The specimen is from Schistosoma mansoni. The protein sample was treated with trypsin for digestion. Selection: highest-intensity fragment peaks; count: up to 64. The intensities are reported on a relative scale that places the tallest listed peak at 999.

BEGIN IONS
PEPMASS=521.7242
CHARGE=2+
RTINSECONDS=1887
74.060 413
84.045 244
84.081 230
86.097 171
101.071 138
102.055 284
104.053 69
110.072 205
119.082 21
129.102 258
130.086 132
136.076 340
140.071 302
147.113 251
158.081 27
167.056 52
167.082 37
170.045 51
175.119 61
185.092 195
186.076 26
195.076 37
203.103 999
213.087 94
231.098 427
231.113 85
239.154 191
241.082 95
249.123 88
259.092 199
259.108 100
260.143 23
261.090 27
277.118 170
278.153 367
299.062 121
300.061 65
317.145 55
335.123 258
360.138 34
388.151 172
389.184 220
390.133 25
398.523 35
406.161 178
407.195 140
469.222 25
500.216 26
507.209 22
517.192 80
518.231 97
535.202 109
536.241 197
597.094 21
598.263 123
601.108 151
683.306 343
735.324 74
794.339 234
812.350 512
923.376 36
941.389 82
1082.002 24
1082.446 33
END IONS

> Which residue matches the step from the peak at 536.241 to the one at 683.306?
It works out to 147.065, which fits phenylalanine (F) (residue mass 147.068).

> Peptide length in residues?
It contains 8 residues.

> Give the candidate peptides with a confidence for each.
TEEFEEMK
Est. probability: 99%

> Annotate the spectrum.
74.060 a1 | 84.045 E-H2O immonium | 84.081 K-NH3 immonium | 102.055 E immonium | 104.053 M immonium | 129.102 y1-H2O | 130.086 y1-NH3 | 147.113 y1 | 203.103 a2 | 213.087 b2-H2O | 231.098 b2 | 241.082 internal-EE-H2O | 249.123 internal-EF-CO | 259.092 internal-EE | 259.108 internal-EF-H2O | 260.143 y2-H2O | 261.090 internal-EM | 277.118 internal-EF | 278.153 y2 | 360.138 b3 | 388.151 internal-EEF-H2O | 389.184 y3-H2O | 390.133 internal-EEM | 406.161 internal-EEF | 407.195 y3 | 507.209 b4 | 518.231 y4-H2O | 535.202 internal-EEFE | 536.241 y4 | 683.306 y5 | 794.339 y6-H2O | 812.350 y6 | 923.376 y7-H2O | 941.389 y7